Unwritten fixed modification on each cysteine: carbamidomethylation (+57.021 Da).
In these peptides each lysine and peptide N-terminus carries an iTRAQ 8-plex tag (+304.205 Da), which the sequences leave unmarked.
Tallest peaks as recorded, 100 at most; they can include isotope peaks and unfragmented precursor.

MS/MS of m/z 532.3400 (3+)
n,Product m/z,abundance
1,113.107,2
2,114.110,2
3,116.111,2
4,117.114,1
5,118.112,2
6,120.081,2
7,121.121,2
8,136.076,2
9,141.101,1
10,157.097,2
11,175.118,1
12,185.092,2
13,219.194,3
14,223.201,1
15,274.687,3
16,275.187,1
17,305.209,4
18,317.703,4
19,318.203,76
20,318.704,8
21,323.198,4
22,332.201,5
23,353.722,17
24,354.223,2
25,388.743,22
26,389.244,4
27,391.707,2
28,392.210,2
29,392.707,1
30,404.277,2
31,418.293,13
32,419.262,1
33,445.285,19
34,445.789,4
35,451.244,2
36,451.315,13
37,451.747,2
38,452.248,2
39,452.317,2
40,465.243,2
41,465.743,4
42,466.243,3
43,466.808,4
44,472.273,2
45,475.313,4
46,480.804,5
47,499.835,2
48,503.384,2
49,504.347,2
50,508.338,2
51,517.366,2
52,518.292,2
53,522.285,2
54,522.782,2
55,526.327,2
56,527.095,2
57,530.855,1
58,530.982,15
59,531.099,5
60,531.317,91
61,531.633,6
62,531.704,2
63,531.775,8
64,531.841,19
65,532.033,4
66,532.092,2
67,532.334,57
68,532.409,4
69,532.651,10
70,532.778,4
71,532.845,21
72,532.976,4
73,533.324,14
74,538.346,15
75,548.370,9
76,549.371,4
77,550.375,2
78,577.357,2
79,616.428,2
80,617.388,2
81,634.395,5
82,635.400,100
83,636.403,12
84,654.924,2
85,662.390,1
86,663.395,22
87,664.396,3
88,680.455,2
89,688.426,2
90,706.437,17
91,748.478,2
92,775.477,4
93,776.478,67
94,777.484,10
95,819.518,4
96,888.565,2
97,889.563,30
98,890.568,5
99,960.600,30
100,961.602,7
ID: ITSGLLAPSK
Certainty: 99%
Alternatives: none
Modifications: only the fixed ones
Monoisotopic mass: 1593.9915 Da
Cleavages seen: 7 of 9
Species: Phaeodactylum tricornutum
Fragment ions: 113.107 tag reporter | 114.110 tag reporter | 116.111 tag reporter | 117.114 tag reporter | 118.112 tag reporter | 121.121 tag reporter | 157.097 internal PS-CO | 185.092 internal PS | 305.209 tag ion | 318.203 y3^2 | 318.704 y3^2+i | 353.722 y4^2 | 354.223 y4^2+i | 418.293 b1 | 451.315 y1 | 452.317 y1+i | 466.808 y6^2 | 526.327 p-H2O^3 | 532.334 p^3 | 538.346 y2 | 617.388 y3-H2O | 635.400 y3 | 636.403 y3+i | 663.395 b4 | 664.396 b4+i | 688.426 y4-H2O | 706.437 y4 | 776.478 b5 | 777.484 b5+i | 819.518 y5 | 889.563 b6 | 890.568 b6+i | 960.600 b7 | 961.602 b7+i

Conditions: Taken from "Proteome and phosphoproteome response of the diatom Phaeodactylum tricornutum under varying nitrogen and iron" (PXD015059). Material from Phaeodactylum tricornutum was analysed. Recorded for this sample: material: cells. enzyme=trypsin. Mass spectrometer used: LTQ Orbitrap Velos.